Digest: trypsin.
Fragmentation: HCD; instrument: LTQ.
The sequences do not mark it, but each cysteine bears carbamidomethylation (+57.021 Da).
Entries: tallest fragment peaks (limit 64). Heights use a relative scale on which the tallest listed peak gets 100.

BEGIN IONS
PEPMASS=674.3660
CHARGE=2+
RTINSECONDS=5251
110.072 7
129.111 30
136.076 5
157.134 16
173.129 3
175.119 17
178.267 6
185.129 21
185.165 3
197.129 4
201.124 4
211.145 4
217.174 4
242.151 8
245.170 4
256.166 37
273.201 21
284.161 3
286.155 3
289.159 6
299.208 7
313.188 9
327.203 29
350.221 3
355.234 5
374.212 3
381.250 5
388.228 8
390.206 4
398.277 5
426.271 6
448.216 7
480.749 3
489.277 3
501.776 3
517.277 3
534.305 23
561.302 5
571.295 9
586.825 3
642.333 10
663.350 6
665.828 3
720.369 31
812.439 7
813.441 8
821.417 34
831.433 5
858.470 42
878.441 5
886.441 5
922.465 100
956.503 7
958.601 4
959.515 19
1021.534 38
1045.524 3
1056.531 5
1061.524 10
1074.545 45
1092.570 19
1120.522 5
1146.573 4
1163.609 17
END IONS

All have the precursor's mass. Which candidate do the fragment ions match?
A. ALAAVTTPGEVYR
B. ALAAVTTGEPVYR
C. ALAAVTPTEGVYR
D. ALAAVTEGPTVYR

ALAAVTTGEPVYR, labeled B. The b and y ions that match come to 11 for A, 13 for B, 10 for C and 10 for D.

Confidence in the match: very strong, 99%
Explained peaks: [(136.076, "imm(Y)"), (157.134, "a2"), (173.129, "internal-VT-CO"), (175.119, "y1"), (185.129, "b2"), (197.129, "internal-PV"), (201.124, "internal-VT"), (242.151, "internal-AAV"), (256.166, "b3"), (299.208, "a4"), (327.203, "b4"), (355.234, "internal-LAAV"), (398.277, "a5"), (426.271, "b5"), (517.277, "y4-NH3"), (534.305, "y4"), (663.350, "y5"), (720.369, "y6"), (821.417, "y7"), (922.465, "y8"), (1021.534, "y9"), (1092.570, "y10"), (1146.573, "y11-NH3"), (1163.609, "y11")]